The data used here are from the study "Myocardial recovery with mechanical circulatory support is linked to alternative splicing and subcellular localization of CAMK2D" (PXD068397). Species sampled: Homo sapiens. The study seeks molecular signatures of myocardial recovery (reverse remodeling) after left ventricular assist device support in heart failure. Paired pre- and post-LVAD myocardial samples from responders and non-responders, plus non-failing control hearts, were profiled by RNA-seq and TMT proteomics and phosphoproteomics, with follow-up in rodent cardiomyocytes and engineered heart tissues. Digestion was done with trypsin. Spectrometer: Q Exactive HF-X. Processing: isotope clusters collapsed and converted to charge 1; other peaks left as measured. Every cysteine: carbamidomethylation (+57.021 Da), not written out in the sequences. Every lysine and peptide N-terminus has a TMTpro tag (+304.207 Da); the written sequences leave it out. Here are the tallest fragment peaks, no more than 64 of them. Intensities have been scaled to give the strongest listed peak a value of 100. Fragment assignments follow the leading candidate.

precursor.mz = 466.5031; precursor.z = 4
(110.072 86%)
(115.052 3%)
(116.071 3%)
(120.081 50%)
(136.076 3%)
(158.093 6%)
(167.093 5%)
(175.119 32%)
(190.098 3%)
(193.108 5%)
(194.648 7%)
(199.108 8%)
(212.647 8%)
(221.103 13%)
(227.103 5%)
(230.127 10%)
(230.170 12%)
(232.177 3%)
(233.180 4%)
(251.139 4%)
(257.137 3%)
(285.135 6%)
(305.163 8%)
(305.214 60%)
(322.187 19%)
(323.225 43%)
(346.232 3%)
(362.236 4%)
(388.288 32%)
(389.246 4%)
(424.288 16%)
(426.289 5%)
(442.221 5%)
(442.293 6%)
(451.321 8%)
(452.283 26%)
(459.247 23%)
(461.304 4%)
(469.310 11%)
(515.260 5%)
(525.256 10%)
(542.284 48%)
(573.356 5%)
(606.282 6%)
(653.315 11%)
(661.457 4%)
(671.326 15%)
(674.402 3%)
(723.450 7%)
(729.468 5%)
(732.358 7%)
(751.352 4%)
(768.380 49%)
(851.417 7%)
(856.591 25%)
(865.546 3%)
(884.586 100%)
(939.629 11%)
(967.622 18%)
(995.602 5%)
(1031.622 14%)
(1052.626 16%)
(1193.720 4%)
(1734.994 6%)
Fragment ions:
mz,ion
175.119,y1
322.187,y2
459.247,y3
230.127,y3^2
606.282,y4
452.283,b1
884.586,b2
1031.622,b3
158.093,y1-NH3
305.163,y2-NH3
442.221,y3-NH3
542.284,y4-CH4SO
671.326,y5-CH4SO
768.380,y6-CH4SO
967.622,b3-CH4SO
1193.720,b5-CH4SO
424.288,a1
856.591,a2
199.108,int(PE-CO)
227.103,int(PE)
257.137,int(HF-CO)
285.135,int(HF)
110.072,immonium H
120.081,immonium F
305.214,intact tag
Possible sequences:
* FKM[Oxidation]PEM[Oxidation]HFR | high, 99%
Matched intensity: 68% | Bond coverage: 7 of 8 | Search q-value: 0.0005 | From protein: Neuroblast differentiation-associated protein AHNAK (AHNAK, Q09666) | Location: 1055-1063 | Measured neutral mass: 1861.983 Da